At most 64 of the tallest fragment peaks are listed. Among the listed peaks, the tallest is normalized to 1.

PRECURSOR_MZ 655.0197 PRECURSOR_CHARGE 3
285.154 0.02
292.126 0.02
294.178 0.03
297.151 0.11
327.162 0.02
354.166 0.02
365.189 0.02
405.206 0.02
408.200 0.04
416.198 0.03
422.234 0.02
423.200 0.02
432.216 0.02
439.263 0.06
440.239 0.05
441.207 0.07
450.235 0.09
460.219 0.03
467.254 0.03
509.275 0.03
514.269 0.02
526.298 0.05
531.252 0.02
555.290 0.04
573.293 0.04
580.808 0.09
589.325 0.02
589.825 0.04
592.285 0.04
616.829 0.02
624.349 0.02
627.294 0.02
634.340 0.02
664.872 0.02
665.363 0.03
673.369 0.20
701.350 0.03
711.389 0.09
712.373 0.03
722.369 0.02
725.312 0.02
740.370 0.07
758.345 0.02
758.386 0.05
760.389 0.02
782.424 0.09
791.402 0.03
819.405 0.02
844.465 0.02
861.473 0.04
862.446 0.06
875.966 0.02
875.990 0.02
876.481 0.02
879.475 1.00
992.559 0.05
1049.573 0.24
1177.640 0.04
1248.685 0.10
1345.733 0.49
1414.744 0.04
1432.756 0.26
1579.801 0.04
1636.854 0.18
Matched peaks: 624.349 is y5; 711.389 is y6; 782.424 is y7; 879.475 is y8; 440.239 is y8++; 992.559 is y9; 1049.573 is y10; 1177.640 is y11; 589.325 is y11++; 1248.685 is y12; 1345.733 is y13; 673.369 is y13++; 1432.756 is y14; 1636.854 is y16; 861.473 is y8-H2O; 862.446 is y8-NH3; 580.808 is y11-NH3++; 1414.744 is y14-H2O; 514.269 is b5-NH3; 285.154 is internal NLG; 292.126 is internal GFS; 592.285 is internal PASHAQ
Proposed sequence: VNLGFSPAQGLPASHAQLR, confident
Mods: none | Molecular formula: C87H139N27O25 | Error: -3.2 ppm | Share of listed intensity explained: 70% | Bonds covered: 11 of 18 | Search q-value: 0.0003

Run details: The digestion used trypsin.